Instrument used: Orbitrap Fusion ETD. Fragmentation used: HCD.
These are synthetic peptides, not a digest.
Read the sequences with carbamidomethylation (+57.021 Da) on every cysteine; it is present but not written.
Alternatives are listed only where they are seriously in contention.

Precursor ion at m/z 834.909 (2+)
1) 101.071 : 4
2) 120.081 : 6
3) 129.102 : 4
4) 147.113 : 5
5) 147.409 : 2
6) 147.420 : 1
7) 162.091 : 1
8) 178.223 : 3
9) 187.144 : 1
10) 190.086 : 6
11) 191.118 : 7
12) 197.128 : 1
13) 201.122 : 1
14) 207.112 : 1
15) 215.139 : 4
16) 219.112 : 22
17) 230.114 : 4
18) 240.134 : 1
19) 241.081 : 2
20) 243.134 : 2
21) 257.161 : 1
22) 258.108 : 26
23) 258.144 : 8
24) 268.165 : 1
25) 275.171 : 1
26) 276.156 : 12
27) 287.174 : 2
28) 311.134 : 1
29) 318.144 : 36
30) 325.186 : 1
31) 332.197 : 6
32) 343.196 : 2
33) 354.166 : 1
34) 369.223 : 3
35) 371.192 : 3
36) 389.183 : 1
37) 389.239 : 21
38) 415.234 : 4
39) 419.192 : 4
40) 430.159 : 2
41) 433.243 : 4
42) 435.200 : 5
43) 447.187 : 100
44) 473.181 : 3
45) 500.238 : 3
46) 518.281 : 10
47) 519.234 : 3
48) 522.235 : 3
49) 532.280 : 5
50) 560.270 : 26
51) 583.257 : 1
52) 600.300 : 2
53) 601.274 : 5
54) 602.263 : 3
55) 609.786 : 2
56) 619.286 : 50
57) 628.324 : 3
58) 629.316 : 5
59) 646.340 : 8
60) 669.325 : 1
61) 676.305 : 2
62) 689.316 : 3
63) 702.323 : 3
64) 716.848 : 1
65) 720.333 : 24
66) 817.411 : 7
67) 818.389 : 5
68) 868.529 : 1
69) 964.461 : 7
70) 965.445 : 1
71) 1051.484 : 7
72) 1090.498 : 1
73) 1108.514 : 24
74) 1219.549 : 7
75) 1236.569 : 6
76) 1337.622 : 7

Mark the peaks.
101.071 is imm. Q | 120.081 is imm. F | 129.102 is y1-H2O+ | 147.113 is y1+ | 187.144 is int(LT-CO) | 191.118 is a2+ | 197.128 is int(LT-H2O) | 215.139 is int(LT) | 219.112 is b2+ | 230.114 is int(TQ) | 257.161 is y2-H2O+ | 258.144 is y2-NH3+ | 275.171 is y2+ | 325.186 is int(LTQ-H2O) | 332.197 is b3+ | 343.196 is int(LTQ) | 389.183 is int(GSMI) | 415.234 is b4-H2O+ | 433.243 is b4+ | 435.200 is y3+ | 473.181 is int(PSCQ) | 522.235 is y4+ | 602.263 is y5-NH3+ | 609.786 is y11-H2O++ | 619.286 is y5+ | 702.323 is y6-H2O+ | 716.848 is y13-H2O++ | 720.333 is y6+ | 818.389 is b8-H2O+ | 964.461 is y8+ | 1051.484 is y9+ | 1090.498 is y10-H2O+ | 1108.514 is y10+ | 1219.549 is y11-NH3+ | 1236.569 is y11+ | 1337.622 is y12+

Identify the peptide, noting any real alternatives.
FALTQGSMITPSCQK (high, 99%)

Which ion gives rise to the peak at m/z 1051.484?
The peak at m/z 1051.484 belongs to y9+, i.e. the last 9 residues (SMITPSCQK), charge 1+.

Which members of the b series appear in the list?
b2, b3 and b4.

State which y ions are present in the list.
y1, y2, y3, y4, y5, y6, y8, y9, y10, y11 and y12.